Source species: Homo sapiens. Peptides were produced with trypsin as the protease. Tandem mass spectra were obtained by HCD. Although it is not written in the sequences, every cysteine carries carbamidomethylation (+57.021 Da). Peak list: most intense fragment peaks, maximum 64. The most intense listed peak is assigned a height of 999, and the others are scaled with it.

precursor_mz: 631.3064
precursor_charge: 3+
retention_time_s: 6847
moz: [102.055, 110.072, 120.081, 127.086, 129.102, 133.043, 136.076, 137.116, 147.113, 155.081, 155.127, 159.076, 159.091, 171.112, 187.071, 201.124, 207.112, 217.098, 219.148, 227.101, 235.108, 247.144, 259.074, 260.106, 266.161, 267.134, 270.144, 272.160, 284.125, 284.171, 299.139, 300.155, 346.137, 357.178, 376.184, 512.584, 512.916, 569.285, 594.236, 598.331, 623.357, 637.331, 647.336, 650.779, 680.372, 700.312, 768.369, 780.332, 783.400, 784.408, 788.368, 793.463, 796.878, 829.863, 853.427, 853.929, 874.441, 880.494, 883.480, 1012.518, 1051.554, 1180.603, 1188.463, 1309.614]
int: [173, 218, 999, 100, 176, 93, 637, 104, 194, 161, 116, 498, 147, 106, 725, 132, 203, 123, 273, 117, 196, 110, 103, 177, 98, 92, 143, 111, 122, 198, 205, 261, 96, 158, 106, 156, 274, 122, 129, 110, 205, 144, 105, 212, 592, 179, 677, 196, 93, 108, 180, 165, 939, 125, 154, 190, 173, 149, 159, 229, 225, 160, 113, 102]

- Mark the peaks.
  y15 2+ 796.88 | b2 187.07 | y14 2+ 768.37 | y6 680.37 | a2 159.08 | b3 300.16 | y10 1051.55 | imm(H) 110.07 | y5 623.36 | y2 284.17 | y1 147.11 | y16 2+ 13C 853.93 | y15-NH3 2+ 788.37 | y1-H2O 129.10 | imm(E) 102.06 | y7 793.46 | int GP 155.08 | y11 1180.60 | b4 357.18 | y16 2+ 853.43 | y8 880.49 | int SL 201.12 | int GPE 284.13 | y16 3+ 569.29 | int PE 227.10 | a3 272.16 | int LG 171.11 | y12 1309.61 | int GP-CO 127.09 | y2-H2O 266.16

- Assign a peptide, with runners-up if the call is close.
  DALGPEEEGNSLGPELHK
Estimated confidence: 99%